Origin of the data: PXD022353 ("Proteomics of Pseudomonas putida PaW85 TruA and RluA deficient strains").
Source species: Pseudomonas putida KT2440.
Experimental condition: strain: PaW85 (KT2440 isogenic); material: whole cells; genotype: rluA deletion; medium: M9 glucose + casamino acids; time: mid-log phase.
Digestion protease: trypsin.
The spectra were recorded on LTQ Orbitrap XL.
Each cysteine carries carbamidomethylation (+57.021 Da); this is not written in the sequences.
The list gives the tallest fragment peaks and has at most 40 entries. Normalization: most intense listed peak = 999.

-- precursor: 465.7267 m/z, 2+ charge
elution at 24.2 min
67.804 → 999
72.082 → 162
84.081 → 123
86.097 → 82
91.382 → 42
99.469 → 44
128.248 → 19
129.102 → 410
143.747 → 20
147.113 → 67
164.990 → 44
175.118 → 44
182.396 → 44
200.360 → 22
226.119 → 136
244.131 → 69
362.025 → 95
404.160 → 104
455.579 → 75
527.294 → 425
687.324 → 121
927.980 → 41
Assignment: DKCPGTPR, 90%
Modifications: only the fixed ones | Elemental formula: C37H63N13O13S | Monoisotopic mass: 929.4389 Da | Precursor mass error: -0.1 ppm | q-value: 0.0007 | Residues the ladder does not order: D1-K2, P4-P7
Ions assigned: immonium K-17 = 84.081 | y1 = 175.118 | b2-18 = 226.119 | b2 = 244.131 | b3 = 404.160 | y5 = 527.294 | y6 = 687.324